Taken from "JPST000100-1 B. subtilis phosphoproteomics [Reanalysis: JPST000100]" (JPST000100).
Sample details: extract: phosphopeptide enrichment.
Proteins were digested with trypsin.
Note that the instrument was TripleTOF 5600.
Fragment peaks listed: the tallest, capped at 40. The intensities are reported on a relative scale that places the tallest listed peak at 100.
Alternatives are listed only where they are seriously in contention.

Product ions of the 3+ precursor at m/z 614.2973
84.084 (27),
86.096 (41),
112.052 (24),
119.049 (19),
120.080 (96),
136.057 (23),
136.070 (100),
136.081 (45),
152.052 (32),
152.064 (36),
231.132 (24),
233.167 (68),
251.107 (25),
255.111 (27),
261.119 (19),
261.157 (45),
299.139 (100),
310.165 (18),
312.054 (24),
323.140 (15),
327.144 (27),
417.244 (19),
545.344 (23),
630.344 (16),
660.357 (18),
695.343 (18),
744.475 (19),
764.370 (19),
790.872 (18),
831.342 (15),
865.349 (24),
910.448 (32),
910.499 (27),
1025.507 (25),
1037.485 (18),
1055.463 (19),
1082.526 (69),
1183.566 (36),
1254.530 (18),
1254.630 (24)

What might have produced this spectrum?
FIYYATGDSYDRIEK [confident, 99%]

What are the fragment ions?
545.344 is y4, 660.357 is y5 +D, 910.448 is y7 +SY, 1025.507 is y8 +D, 1082.526 is y9 +G, 1183.566 is y10 +T, 790.872 is y13^2 +YYA, 261.157 is b2 +FI, 233.167 is a2, 86.096 is L/I immonium, 120.080 is F immonium